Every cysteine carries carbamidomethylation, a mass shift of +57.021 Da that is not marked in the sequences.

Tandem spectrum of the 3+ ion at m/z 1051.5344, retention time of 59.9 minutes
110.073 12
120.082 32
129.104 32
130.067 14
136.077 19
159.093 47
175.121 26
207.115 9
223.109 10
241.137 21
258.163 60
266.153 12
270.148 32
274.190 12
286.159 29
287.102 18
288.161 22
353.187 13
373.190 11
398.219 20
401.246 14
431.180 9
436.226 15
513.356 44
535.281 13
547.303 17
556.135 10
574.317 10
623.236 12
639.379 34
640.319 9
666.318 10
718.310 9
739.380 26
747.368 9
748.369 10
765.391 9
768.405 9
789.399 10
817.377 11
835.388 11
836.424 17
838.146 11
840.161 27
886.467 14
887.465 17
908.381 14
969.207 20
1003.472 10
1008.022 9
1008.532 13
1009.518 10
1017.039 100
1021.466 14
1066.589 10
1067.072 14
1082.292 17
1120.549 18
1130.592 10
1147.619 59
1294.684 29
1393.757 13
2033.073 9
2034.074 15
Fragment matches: 110.073 [imm(H)]; 120.082 [imm(F)]; 129.104 [y1-H2O]; 159.093 [imm(W)]; 258.163 [a2]; 266.153 [internal-PPA]; 286.159 [b2]; 353.187 [internal-PPAS]; 373.190 [b3]; 398.219 [y3]; 431.180 [internal-DSDI]; 535.281 [y4]; 574.317 [y10++]; 640.319 [internal-PPASTW]; 666.318 [y5]; 836.424 [y7]; 908.381 [b8]; 1003.472 [b9-H2O]; 1008.022 [y18-H2O++]; 1008.532 [y18-NH3++]; 1017.039 [y18++]; 1021.466 [b9]; 1066.589 [y19++]; 1120.549 [b10]; 1130.592 [y10-NH3]; 1147.619 [y10]; 1294.684 [y11]; 1393.757 [y12]; 2033.073 [y18]; 2034.074 [y18 isotope]
Top candidate: WVSFADSDIVPPASTWVFPTLGIMHHNK
Confidence: 0.90
Precursor mass error: +7.1 ppm
Neutral mass: 3151.581 Da
Stretches of unproven order: W1-V2, F4-D8, P11-W16, P19-L21, G22-I23, H26-K28

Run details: The biological material was derived from Homo sapiens. Acquired with HCD fragmentation.